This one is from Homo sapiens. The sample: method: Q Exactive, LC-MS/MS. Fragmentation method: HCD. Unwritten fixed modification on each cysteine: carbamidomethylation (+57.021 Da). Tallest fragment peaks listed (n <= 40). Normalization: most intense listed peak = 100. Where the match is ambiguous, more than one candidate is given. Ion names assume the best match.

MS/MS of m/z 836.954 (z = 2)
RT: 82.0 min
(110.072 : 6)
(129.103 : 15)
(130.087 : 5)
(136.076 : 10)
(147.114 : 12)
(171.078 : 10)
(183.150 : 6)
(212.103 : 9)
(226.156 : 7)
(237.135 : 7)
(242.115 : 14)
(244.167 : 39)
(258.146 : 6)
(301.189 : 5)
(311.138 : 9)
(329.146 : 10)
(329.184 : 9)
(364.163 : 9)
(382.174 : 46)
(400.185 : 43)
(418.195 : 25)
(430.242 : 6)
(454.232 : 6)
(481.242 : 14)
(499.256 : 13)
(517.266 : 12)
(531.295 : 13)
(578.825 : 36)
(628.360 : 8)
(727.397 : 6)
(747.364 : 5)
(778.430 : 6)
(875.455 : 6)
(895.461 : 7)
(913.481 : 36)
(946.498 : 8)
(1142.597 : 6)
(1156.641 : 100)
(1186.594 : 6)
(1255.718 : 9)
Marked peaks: 147.11 = y1 +K, 244.17 = y2 +P, 430.24 = y3 +W, 531.30 = y4 +T, 747.36 = y6 +TD, 875.46 = y7 +K, 946.50 = y8 +A, 1156.64 = y10 +PL, 578.83 = y10++, 1255.72 = y11 +V, 628.36 = y11++, 418.20 = b5, 517.27 = b6 +V, 727.40 = b8 +PL, 1142.60 = b12, 129.10 = y1-H2O, 130.09 = y1-NH3, 226.16 = y2-H2O, 171.08 = b2-H2O, 242.12 = b3-H2O, 329.15 = b4-H2O, 400.19 = b5-H2O, 499.26 = b6-H2O, 258.15 = int SAV, 301.19 = int AKT, 329.18 = int ASAV
Call: STASAVPLAKTDTWPK
Probability correct: 99%
Elemental formula: C75H121N19O24
Intensity explained: 71%
Bond coverage: 9 of 15
Protein's organism: Homo sapiens